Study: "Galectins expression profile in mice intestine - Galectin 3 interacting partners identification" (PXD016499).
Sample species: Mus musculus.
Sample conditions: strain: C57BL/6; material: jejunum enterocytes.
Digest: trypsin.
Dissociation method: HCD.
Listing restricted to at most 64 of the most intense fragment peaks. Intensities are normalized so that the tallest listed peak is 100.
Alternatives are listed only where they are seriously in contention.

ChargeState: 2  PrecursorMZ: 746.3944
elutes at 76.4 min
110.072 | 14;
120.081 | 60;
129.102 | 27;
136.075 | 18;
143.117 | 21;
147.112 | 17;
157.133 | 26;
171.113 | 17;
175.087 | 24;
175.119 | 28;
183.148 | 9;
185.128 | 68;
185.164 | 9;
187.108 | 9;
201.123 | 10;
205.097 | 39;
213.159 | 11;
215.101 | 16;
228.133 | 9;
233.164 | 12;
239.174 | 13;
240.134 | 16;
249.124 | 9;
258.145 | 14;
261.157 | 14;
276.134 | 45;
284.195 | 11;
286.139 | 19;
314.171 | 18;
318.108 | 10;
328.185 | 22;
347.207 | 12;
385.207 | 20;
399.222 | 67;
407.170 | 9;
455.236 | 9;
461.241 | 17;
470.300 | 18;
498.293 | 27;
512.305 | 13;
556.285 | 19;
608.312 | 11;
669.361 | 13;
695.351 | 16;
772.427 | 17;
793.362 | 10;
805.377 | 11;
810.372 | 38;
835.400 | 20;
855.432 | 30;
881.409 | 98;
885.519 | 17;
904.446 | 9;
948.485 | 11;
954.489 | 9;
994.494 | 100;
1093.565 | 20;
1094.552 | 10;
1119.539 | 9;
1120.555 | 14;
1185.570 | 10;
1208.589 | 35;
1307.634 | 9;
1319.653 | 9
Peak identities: y1 +R at 175.119, y4 +GQT at 461.241, y5 +F at 608.312, y6 +S at 695.351, y7 +S[Formyl] at 810.372, y8 +A at 881.409, y9 +I at 994.494, y10 +V at 1093.565, y11 +D at 1208.589, b2 +LA at 185.128, b3 +V at 284.195, b4 +D at 399.222, b5 +V at 498.293, a2 at 157.133, int. AV-CO at 143.117, int. AV at 171.113, int. VI-CO at 185.164, int. VD-CO at 187.108, int. FG at 205.097, int. VI at 213.159, int. VD at 215.101, int. AVD at 286.139, int. VDV at 314.171, int. DVI at 328.185, int. AVDV at 385.207, immonium F at 120.081
Sequence: LAVDVIAS[Formyl]SFGQTR (prob. 85%)
Modifications: formylation on S8 | Chemical formula: C65H106N18O22 | Matched intensity: 60% | Bond coverage: 10 of 13 | Stretches of unproven order: L1-A2, G11-T13